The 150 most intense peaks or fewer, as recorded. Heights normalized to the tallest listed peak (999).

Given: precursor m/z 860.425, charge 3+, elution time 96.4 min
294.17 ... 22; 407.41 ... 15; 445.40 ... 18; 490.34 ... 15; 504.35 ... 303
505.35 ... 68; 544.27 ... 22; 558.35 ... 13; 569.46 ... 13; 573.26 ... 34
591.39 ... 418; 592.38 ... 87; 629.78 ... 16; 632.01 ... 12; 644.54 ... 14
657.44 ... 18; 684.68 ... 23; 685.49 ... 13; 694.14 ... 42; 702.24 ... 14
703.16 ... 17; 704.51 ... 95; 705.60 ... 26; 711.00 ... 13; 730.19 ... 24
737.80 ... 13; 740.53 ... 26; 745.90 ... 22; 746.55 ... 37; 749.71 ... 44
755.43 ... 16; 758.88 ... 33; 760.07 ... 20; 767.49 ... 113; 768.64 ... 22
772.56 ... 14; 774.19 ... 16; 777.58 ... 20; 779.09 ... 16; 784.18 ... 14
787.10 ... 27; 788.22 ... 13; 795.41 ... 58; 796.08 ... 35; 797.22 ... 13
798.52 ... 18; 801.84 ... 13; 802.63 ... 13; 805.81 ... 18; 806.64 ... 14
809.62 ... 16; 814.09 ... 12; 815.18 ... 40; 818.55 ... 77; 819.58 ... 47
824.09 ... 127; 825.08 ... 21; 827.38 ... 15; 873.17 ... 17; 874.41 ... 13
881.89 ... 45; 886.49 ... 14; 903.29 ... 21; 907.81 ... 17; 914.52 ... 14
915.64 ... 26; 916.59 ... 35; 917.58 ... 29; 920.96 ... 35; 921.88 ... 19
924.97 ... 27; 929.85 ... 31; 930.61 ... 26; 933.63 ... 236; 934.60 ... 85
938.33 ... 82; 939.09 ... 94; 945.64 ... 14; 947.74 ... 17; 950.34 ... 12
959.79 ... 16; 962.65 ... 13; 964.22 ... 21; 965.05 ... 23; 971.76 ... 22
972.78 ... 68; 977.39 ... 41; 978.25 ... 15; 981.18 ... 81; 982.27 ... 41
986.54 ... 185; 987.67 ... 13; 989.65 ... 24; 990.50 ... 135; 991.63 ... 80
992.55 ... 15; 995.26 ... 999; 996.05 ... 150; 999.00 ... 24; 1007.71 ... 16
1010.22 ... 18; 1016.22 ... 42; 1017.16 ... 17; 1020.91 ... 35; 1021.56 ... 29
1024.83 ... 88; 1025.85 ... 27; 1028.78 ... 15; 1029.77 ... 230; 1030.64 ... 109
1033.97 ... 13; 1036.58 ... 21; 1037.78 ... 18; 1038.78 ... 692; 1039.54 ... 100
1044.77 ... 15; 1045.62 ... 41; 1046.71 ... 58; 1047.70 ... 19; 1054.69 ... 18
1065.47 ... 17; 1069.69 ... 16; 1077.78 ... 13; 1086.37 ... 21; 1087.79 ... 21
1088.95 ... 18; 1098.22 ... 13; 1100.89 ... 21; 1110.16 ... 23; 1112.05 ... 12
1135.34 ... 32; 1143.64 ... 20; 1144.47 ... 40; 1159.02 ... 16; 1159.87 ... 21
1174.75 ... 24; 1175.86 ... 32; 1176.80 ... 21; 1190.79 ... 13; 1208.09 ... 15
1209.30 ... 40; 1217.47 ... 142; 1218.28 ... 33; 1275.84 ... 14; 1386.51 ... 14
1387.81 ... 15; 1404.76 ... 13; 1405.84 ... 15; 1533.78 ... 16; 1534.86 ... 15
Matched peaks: 294.17 y2+, 504.35 y4+, 591.39 y5+, 704.51 y6+, 818.55 y7+, 933.63 y8+, 1046.71 y9+, 795.41 y14++, 1045.62 y18++, 990.50 b8+, 544.27 b9++, 767.49 b13++, 824.09 b14++, 938.33 b16++, 995.26 b17++, 1038.78 b18++, 1143.64 b20++, 1217.47 b21++, 915.64 y8-H2O+, 1029.77 b18-H2O++, 505.35 y4+ 13C, 592.38 y5+ 13C, 705.60 y6+ 13C, 819.58 y7+ 13C, 934.60 y8+ 13C, 991.63 b8+ 13C, 1047.70 y9+ 13C
Proposed peptide: DFVQIHYSPSTEELDNISPLFK
Conf.: 0.99
Other contenders: n/a
Modifications: none
Molecular formula: C118H175N27O38
Monoisotopic mass: 2578.2591 Da
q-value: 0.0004
Source protein: PDxFFG protein (mhp165, Q601N7)
Species: Mesomycoplasma hyopneumoniae
Neutral mass: 2578.253 Da
Order taken from the database: D1-Q4, I5-S8, S10-E13, P19-L20

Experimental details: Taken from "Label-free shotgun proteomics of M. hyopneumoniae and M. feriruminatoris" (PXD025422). Species in the dataset: Mesomycoplasma hyopneumoniae 232 and Mycoplasma feriruminatoris. Recorded for this sample: strain: 232; material: cells; medium: Hayflick medium without glucose with 0.5% sodium pyruvate; time: 48 h growth. Proteins were proteolysed with trypsin. Acquisition: CID on LTQ Orbitrap Velos. Expect fragment mass errors of up to 0.5 m/z.